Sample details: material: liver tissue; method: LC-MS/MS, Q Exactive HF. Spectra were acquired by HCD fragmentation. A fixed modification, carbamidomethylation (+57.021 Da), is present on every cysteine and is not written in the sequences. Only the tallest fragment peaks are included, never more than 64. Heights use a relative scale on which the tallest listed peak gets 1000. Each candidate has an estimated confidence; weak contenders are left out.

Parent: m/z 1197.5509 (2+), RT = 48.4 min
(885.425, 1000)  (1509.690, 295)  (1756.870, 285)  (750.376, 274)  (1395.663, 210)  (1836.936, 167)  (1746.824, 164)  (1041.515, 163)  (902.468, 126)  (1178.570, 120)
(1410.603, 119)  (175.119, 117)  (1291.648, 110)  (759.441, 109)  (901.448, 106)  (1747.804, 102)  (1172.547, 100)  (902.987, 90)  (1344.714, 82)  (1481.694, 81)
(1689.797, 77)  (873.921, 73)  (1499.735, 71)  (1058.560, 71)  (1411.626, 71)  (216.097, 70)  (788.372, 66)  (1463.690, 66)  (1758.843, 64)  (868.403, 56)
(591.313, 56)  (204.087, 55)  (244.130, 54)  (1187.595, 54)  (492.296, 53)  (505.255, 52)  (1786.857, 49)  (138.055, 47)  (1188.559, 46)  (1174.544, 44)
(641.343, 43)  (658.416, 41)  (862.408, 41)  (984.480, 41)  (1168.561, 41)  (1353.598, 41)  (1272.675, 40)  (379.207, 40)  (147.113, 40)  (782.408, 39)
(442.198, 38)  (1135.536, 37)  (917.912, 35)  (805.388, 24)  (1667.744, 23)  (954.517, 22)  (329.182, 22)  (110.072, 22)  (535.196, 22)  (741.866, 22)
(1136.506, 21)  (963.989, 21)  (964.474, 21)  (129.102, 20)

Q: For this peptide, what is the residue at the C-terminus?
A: Arginine, symbol R.

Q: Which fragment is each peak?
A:
immonium H	110.07
y1	175.12
b3	244.13
y4	505.26
b5	535.20
y7	788.37
y8-NH3	868.40
y17++	873.92
y8	885.43
y9	984.48
y10	1041.52
y11	1178.57
parent-H2O++	1188.56
y12	1291.65
b13	1353.60
b14	1410.60
y14	1463.69
a15	1481.69
b15	1509.69
y16	1689.80
y17	1746.82

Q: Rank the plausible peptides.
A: AATMCIGPEGDLHGVPPGECAVR (prob. 99%)

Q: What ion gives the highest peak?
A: The identity of the m/z 885.425 peak is y8: the last 8 residues (PPGECAVR), charge 1+.

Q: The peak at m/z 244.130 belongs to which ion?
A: m/z 244.130 = b3; the first 3 residues (AAT), charge 1+.

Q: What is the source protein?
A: Betaine--homocysteine S-methyltransferase 1 (BHMT, Q93088), residues 182 to 204.

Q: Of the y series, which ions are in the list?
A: y1, y4, y7, y8, y9, y10, y11, y12, y14, y16 and y17.